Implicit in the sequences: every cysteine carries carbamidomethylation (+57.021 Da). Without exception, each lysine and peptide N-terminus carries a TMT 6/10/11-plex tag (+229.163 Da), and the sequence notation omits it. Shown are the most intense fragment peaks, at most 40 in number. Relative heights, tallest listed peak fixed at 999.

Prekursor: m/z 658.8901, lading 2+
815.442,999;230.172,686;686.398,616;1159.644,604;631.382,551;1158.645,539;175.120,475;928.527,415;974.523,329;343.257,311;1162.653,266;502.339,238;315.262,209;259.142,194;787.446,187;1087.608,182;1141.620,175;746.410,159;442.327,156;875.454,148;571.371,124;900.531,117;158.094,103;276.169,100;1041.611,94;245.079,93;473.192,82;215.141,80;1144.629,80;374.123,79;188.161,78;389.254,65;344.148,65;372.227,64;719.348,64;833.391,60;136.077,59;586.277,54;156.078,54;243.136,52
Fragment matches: 158.094 is y1-NH3; 175.120 is y1; 215.141 is IT internal; 230.172 is tag ion; 243.136 is EI internal; 245.079 is ED internal; 259.142 is y2-NH3; 276.169 is y2; 315.262 is a1; 343.257 is b1; 344.148 is VED internal; 372.227 is y3-NH3; 374.123 is EDE internal; 389.254 is y3; 442.327 is b2; 473.192 is VEDE internal; 502.339 is y4; 571.371 is b3; 631.382 is y5; 686.398 is b4; 746.410 is y6; 787.446 is a5; 815.442 is b5; 875.454 is y7; 900.531 is a6; 928.527 is b6; 974.523 is y8; 1041.611 is b7
Possible peptides:
1. LVEDEIITR	99%
PTMs: only the fixed ones
Theoretical neutral mass: 1315.7550 Da
Error: +8.1 ppm
Protein: Transcriptional regulator CtsR (Dhaf_0386, B8G1T0)
Measured neutral mass: 1315.766 Da

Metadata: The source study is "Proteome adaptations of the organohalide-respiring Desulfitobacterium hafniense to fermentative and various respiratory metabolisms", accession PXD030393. Sample: Desulfitobacterium hafniense DCB-2. Conditions of this sample: strain: DCB-2; material: cells; extract: OFF-Gel peptide fraction; fraction: 01. Digestion was done with trypsin. Precursors were fragmented using HCD; instrument: Orbitrap Fusion Lumos.